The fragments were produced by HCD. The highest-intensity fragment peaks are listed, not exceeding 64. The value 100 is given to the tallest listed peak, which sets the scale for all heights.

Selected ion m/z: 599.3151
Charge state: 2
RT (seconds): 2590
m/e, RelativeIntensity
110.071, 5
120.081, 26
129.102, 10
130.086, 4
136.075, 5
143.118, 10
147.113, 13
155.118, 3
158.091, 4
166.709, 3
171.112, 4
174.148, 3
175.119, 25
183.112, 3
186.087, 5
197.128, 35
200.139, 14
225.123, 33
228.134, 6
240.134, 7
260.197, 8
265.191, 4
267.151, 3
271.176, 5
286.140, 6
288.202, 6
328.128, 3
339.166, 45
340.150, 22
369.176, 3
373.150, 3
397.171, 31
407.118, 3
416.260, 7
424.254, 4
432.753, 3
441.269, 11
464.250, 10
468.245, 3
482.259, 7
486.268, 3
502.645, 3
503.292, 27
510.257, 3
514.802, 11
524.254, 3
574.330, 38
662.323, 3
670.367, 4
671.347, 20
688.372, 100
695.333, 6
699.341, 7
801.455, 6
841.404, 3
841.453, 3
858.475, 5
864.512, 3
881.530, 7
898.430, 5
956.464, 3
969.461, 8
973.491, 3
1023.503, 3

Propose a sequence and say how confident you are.
  (pyro)-QLDGLNASQIR, confident

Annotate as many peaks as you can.
175.119 is y1; 288.202 is y2; 416.260 is y3; 503.292 is y4; 574.330 is y5; 688.372 is y6; 801.455 is y7; 858.475 is y8; 225.123 is b2; 340.150 is b3; 397.171 is b4; 510.257 is b5; 695.333 is b7; 1023.503 is b10; 158.091 is y1-NH3; 271.176 is y2-NH3; 486.268 is y4-NH3; 670.367 is y6-H2O; 671.347 is y6-NH3; 841.453 is y8-NH3; 197.128 is a2; 369.176 is a4; 482.259 is a5; 143.118 is internal-GL-CO; 171.112 is internal-GL; 186.087 is internal-NA; 200.139 is internal-LN-CO; 228.134 is internal-LN; 286.140 is internal-LDG

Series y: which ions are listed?
y1, y2, y3, y4, y5, y6, y7 and y8.

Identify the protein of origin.
Endoplasmin (HSP90B1, P14625), residues 57 to 67.

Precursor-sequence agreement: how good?
Compared with the calculated m/z (599.3148), the error amounts to +0.6 ppm.